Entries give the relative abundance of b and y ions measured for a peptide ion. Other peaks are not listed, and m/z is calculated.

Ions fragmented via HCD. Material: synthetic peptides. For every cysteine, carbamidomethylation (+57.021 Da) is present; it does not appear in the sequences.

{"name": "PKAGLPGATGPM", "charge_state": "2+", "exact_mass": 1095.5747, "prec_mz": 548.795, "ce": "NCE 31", "mzs": [150.06,226.15,247.11,297.19,304.13,346.71,354.21,397.23,405.18,425.74,467.30,474.27,476.22,533.24,564.35,621.37,630.29,692.41,743.38,793.46,850.48,871.43,999.53], "intensities": [4.00,12.00,100.00,3.00,37.01,1.00,2.00,2.00,11.00,6.00,42.99,5.00,2.00,3.00,6.00,4.00,60.01,18.01,1.00,23.00,37.99,3.00,2.00], "annotation": ["y1","b2","y2","b3","y3","b8++","b4","b9++","y4","b10++","b5","b11++","y5","y6","b6","b7","y7","b8","y8","b9","b10","y10","y11"]}

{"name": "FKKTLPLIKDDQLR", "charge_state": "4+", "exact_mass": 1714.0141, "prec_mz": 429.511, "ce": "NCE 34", "mzs": [175.12,253.16,276.17,288.20,309.70,366.55,387.71,404.27,416.26,444.25,500.79,505.31,531.29,549.32,618.40,646.32,774.41,887.49,1000.58], "intensities": [36.08,4.12,18.55,18.55,11.34,47.41,69.09,5.15,52.59,41.24,38.13,15.47,72.17,66.99,10.31,100.00,100.00,63.92,11.34], "annotation": ["y1","b4++","b2","y2","b5++","y9+++","y6++","b3","y3","y7++","y8++","b4","y4","y9++","b5","y5","y6","y7","y8"]}

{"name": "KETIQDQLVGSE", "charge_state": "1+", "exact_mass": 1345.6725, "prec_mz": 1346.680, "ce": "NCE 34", "mzs": [148.06,258.14,292.11,359.19,391.18,472.28,504.27,600.34,632.33,715.36,843.42,875.41,956.50,1055.57,1112.59,1199.63], "intensities": [2.00,16.00,3.00,13.00,7.00,24.00,5.00,42.99,7.00,100.00,58.01,4.00,96.00,87.01,15.00,15.00], "annotation": ["y1","b2","y3","b3","y4","b4","y5","b5","y6","b6","b7","y8","b8","b9","b10","b11"]}

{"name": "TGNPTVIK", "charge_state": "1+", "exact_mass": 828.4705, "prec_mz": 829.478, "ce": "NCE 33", "mzs": [147.11,159.08,260.20,273.12,359.27,370.17,460.31,471.22,557.37,570.29,671.41,683.37,728.43], "intensities": [12.00,5.00,18.01,60.01,25.00,11.00,7.00,32.01,100.00,58.01,10.00,22.00,6.00], "annotation": ["y1","b2","y2","b3","y3","b4","y4","b5","y5","b6","y6","b7","y7"]}

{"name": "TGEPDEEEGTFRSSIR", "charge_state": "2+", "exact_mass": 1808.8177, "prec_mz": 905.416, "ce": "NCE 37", "mzs": [159.08,175.12,288.12,288.20,375.24,462.27,526.78,591.30,655.82,713.33,761.86,826.38,854.89,923.51,1052.55,1181.59,1348.57], "intensities": [31.01,60.99,15.00,8.00,8.00,62.99,34.01,32.01,100.00,4.00,93.99,5.00,7.00,6.00,3.00,3.00,5.00], "annotation": ["b2","y1","b3","y2","y3","y4","y9++","y10++","y11++","y12++","y13++","y14++","y15++","y8","y9","y10","b12"]}